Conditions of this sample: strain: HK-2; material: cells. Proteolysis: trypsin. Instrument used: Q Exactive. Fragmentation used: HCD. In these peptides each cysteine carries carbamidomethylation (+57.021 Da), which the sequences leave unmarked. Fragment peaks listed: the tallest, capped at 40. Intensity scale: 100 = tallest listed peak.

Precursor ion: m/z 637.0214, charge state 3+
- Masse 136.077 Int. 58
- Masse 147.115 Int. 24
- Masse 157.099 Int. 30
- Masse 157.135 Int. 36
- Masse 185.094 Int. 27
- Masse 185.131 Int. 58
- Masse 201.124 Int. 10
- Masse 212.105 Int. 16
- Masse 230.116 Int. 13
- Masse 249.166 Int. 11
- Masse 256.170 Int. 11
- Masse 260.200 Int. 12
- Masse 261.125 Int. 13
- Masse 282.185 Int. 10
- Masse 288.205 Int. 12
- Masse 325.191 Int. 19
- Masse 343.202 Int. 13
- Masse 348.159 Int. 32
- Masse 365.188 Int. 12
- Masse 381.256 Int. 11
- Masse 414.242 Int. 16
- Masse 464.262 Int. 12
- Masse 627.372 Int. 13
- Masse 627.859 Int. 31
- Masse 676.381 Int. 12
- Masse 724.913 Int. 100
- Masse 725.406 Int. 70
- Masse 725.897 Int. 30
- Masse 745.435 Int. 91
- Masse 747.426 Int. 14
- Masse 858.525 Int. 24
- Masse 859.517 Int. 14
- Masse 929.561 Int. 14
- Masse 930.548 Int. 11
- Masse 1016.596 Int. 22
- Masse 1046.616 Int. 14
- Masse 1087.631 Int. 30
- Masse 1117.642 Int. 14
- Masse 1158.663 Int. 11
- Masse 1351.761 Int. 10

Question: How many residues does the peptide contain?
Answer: Peptide length = 17 residues.

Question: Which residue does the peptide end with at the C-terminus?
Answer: Residue: lysine (K).

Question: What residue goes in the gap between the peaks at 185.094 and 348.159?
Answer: Between the peaks lies a gap of 163.065, matching tyrosine (Y), for which the residue mass is 163.063.

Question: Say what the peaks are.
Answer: 136.08 imm. Y | 147.12 y1+ | 157.10 a2+ | 185.09 b2+ | 256.17 internal AAL | 260.20 y2+ | 348.16 b3+ | 627.86 y11++ | 676.38 y12++ | 724.91 y13++ | 1046.62 y9+ | 1117.64 y10+ | 1351.76 y12+

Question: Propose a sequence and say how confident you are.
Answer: SPYIPPHAALCLEVTLK
Chance of being right: 0.99

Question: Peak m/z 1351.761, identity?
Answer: At m/z 1351.761 the ion is y12+, which denotes the last 12 residues (PHAALCLEVTLK), charge 1+.

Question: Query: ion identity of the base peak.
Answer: The ion y13++ accounts for m/z 724.913: the last 13 residues (PPHAALCLEVTLK), charge 2+.

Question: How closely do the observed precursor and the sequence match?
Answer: Theoretical m/z = 637.0132, thus error = +12.8 ppm.

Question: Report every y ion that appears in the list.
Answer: y1, y2, y9, y10, y11, y12 and y13.